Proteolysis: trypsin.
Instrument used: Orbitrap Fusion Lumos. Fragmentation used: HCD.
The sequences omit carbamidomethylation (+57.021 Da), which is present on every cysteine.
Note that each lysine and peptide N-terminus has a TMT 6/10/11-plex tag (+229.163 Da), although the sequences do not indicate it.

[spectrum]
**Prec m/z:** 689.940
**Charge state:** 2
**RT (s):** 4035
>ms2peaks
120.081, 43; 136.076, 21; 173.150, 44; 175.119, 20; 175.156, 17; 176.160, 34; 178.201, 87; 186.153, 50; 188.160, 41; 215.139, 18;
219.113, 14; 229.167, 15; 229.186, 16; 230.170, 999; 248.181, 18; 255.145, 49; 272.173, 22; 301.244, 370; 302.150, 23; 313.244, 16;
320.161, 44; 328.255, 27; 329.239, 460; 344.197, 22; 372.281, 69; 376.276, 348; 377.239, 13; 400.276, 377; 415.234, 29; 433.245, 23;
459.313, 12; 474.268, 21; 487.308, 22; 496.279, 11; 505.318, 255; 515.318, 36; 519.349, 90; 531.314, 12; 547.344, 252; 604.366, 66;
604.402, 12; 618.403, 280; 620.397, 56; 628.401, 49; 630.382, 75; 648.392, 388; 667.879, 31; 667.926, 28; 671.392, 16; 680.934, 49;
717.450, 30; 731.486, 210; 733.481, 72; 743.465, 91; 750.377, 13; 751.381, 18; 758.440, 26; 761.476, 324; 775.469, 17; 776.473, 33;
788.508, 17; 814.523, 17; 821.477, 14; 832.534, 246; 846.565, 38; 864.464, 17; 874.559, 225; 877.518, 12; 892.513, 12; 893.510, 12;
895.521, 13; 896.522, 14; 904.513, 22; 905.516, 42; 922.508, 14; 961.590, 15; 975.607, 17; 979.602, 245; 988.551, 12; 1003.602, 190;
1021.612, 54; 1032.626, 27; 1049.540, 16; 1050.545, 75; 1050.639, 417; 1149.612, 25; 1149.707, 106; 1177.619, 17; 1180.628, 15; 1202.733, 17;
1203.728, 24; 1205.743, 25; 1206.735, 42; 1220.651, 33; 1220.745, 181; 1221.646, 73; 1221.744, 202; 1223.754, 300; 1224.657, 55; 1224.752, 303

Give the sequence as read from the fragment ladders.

At charge 2+, a precursor m/z of 689.940 gives a neutral mass of 1377.865 Da.

y series, C-terminal end first, starting from the mass of water plus a proton (19.018):
y1 376.276: +357.258 = K(+229.16)
y2 505.318: +129.042 = E
y3 618.403: +113.085 = L/I
y4 731.486: +113.083 = L/I
y5 832.534: +101.048 = T
y6 979.602: +147.068 = F
y7 1050.639: +71.037 = A
Mass difference, last y ion to MH+: 328.23 = V with the terminal +229.16

b series read N-terminus first; origin at a proton (1.007):
b1 329.239: +328.232 = V with the terminal +229.16
b2 400.276: +71.037 = A
b3 547.344: +147.068 = F
b4 648.392: +101.048 = T
b5 761.476: +113.084 = L/I
b6 874.559: +113.083 = L/I
b7 1003.602: +129.043 = E
Subtract the last b ion from the whole peptide (MH+, less water): 357.26 = K(+229.16)

Match = VAFTLLEK, mass (calc.) = 1377.864 Da. The mass differences alone cannot distinguish L from I.

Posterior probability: 0.99
Interpreted peaks:
  376.28 y1
  505.32 y2
  618.40 y3
  731.49 y4
  832.53 y5
  979.60 y6
  1050.64 y7
  329.24 b1
  400.28 b2
  547.34 b3
  648.39 b4
  761.48 b5
  874.56 b6
  1003.60 b7
  487.31 y2-H2O
  814.52 y5-H2O
  961.59 y6-H2O
  1032.63 y7-H2O
  630.38 b4-H2O
  743.47 b5-H2O
  301.24 a1
  372.28 a2
  519.35 a3
  620.40 a4
  733.48 a5
  846.57 a6
  975.61 a7
  680.93 p-H2O++
  215.14 internal TL
  219.11 internal AF
  302.15 internal AFT-H2O
  320.16 internal AFT
  433.25 internal AFTL
  120.08 immonium F
  230.17 whole tag